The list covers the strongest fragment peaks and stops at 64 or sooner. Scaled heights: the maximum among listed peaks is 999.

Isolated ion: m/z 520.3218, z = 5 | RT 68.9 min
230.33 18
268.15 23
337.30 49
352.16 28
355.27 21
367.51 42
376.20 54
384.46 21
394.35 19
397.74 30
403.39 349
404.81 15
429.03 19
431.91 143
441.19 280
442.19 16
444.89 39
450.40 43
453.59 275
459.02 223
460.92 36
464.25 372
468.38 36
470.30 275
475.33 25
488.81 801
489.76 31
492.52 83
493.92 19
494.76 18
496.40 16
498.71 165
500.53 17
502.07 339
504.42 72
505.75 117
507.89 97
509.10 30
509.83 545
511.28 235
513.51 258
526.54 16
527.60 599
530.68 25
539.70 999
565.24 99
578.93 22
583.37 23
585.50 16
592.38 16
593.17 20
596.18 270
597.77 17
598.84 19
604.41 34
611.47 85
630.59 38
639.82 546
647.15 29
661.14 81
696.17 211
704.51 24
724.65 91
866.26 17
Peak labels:
376.20: y1
367.51: y2^2+
453.59: y4^2+
539.70: y6^2+
596.18: y7^2+
639.82: y8^2+
696.17: y9^2+
724.65: y10^2+
459.02: b4^2+
527.60: b5^2+
661.14: b8^2+
441.19: b8^3+
704.51: b9^2+
470.30: b9^3+
507.89: b10^3+
565.24: b12^3+
464.25: y9^3+ or b9-H2O^3+
Rank 1: (tmt)-IK(tmt)SEHPGLSIGDTAK(tmt)K(tmt) (99%)
PTMs: a TMT 6/10/11-plex tag on the N-terminus, a TMT 6/10/11-plex tag on K2, a TMT 6/10/11-plex tag on K15 and a TMT 6/10/11-plex tag on K16
Monoisotopic mass: 2596.5724 Da
Precursor mass error: +0.1 ppm
Backbone bonds with an ion: 10 of 15
Taxon: Homo sapiens
Observed mass: 2596.573 Da
Stretches of unproven order: I1-E4, G11-D12, T13-A14

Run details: Species of origin: Homo sapiens. Recorded for this sample: run type: fraction series; material: hiPSC-derived pancreatic endocrine cells and adult pancreatic islets (mixed in TMT pool); extract: basic pH reversed-phase peptide fraction. For digestion, trypsin was used. These are CID spectra acquired on Orbitrap Fusion. Fragments were measured at unit resolution, so match them within 0.5 m/z.